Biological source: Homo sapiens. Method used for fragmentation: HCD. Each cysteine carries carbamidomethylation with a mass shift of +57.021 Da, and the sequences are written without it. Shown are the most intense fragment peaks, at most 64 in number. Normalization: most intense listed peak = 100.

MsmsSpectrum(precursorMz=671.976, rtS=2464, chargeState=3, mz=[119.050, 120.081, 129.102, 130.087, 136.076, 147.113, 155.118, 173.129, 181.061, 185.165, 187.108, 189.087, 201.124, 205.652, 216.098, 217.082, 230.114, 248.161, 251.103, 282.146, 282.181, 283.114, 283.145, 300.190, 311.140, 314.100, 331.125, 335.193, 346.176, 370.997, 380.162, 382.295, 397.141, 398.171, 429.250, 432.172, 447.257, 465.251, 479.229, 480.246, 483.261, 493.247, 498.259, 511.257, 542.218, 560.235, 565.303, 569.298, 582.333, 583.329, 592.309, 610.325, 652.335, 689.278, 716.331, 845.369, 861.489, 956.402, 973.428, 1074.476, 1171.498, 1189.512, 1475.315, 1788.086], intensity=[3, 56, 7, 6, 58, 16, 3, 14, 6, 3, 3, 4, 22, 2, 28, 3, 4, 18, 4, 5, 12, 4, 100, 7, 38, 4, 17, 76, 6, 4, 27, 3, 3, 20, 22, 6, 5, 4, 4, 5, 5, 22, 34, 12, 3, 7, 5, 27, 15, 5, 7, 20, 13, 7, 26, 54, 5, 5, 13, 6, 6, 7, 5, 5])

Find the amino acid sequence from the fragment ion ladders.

Neutral mass 2012.906 Da (precursor m/z 671.976, 3+).

y-ion ladder, read starting at the C-terminus, from H2O plus a proton (19.018):
y1 147.113: +128.095 = K
y2 248.161: +101.048 = T
y3 335.193: +87.032 = S
y4 498.259: +163.066 = Y
y5 569.298: +71.039 = A
y6 716.331: +147.033 = M(+15.99)
y7 845.369: +129.038 = E
y8 973.428: +128.059 = Q
y9 1074.476: +101.048 = T
y10 1189.512: +115.036 = D
How far from the last y ion to MH+? 824.40 = a gap, left open

The b series goes from the N-terminus, and its starting value is a proton (1.007):
b2 311.140: +310.133 = perhaps F + Y (order unknown)
b3 398.171: +87.031 = S
b4 511.257: +113.086 = L/I
b5 610.325: +99.068 = V

Given the precursor mass, the b ion at 610.325 and the y ion at 1189.512 break bonds that are 215.08 apart: perhaps N + T, or Q + S (order unknown)

Sequence with mass gaps: <310.133>SLV<215.08>DTQEM[+15.9949]AYSTK. L = Leu or Ile.

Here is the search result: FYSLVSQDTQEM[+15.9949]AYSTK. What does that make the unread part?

310.133 = FY (calculated 310.132)
215.08 = SQ (calculated 215.091)
Whole peptide: calculated 2012.904 Da, measured 2012.906.

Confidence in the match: confident, 99%
Ion assignments: 120.081 imm(F), 129.102 y(1)-H2O, 130.087 y(1)-NH3, 136.076 imm(Y), 147.113 y(1), 173.129 int. SL-CO, 187.108 int. VS, 189.087 int. ST, 201.124 int. SL, 216.098 int. SQ, 217.082 int. DT, 230.114 int. TQ, 248.161 y(2), 251.103 int. YS, 282.181 int. SLV-H2O, 283.145 a(2), 300.190 int. SLV, 311.140 b(2), 331.125 int. SQD, 335.193 y(3), 380.162 b(3)-H2O, 398.171 b(3), 432.172 int. SQDT, 480.246 y(4)-H2O, 483.261 a(4), 493.247 b(4)-H2O, 498.259 y(4), 511.257 b(4), 569.298 y(5), 582.333 a(5), 592.309 b(5)-H2O, 610.325 b(5), 652.335 y(6)-CH4SO, 716.331 y(6), 845.369 y(7), 956.402 y(8)-NH3, 973.428 y(8), 1074.476 y(9), 1171.498 y(10)-H2O, 1189.512 y(10)